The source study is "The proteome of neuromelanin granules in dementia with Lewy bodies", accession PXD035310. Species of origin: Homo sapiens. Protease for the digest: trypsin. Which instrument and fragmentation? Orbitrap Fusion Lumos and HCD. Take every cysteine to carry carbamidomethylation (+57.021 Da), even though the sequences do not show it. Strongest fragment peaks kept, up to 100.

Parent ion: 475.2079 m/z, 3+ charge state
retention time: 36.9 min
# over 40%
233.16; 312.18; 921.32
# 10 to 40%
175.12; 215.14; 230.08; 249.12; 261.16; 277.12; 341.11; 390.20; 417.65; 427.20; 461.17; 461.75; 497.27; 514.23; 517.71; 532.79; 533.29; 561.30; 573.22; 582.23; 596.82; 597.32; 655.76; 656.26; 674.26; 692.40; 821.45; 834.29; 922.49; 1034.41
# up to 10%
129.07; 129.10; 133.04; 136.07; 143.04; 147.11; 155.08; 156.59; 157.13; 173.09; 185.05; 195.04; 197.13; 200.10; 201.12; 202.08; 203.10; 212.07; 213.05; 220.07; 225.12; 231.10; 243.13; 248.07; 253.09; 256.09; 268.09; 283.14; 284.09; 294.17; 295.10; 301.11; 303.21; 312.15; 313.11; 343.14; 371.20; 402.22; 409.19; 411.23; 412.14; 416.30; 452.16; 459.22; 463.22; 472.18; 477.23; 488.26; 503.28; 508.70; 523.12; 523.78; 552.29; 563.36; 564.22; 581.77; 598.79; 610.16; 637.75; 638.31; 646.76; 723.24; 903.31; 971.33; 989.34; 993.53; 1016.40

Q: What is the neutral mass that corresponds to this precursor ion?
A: Take the m/z, subtract 1.00728, multiply what remains by 3, and you get 1422.602 Da.

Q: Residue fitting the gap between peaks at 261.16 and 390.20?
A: Between the peaks lies a gap of 129.04, matching glutamate (E), for which the residue mass is 129.04.

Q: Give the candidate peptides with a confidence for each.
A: IFEISCCSDHR
Confidence: 0.99

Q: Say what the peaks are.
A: 133.04 [immonium C(cam)], 156.59 [y(2)^2+], 175.12 [y(1)], 201.12 [int(IS)], 215.14 [int(EI-CO)], 220.07 [int(SC-CO)], 225.12 [int(EI-H2O)], 233.16 [a(2)], 243.13 [int(EI)], 248.07 [int(SC)], 249.12 [int(FE-CO)], 253.09 [int(DH)], 261.16 [b(2)], 277.12 [int(FE)], 294.17 [y(2)-H2O], 312.18 [y(2)], 390.20 [b(3)], 409.19 [y(3)-H2O], 417.65 [y(6)^2+], 427.20 [y(3)], 452.16 [y(7)-H2O^2+], 461.17 [y(7)^2+], 477.23 [int(FEIS)], 503.28 [b(4)], 508.70 [y(8)-H2O^2+], 514.23 [y(4)], 517.71 [y(8)^2+], 523.12 [int(CCSD)], 573.22 [y(9)-H2O^2+], 582.23 [y(9)^2+], 646.76 [y(10)-H2O^2+], 655.76 [y(10)^2+], 656.26 [y(10)^2+ isotope], 674.26 [y(5)], 834.29 [y(6)], 903.31 [y(7)-H2O], 921.32 [y(7)], 1016.40 [y(8)-H2O], 1034.41 [y(8)]
Apparently also in the isolation window: DNAGAATEEFIKR [z=3] - 230.08 [b(2)], 301.11 [b(3)], 303.21 [y(2)], 416.30 [y(3)], 563.36 [y(4)], 692.40 [y(5)], 821.45 [y(6)], 922.49 [y(7)], 993.53 [y(8)]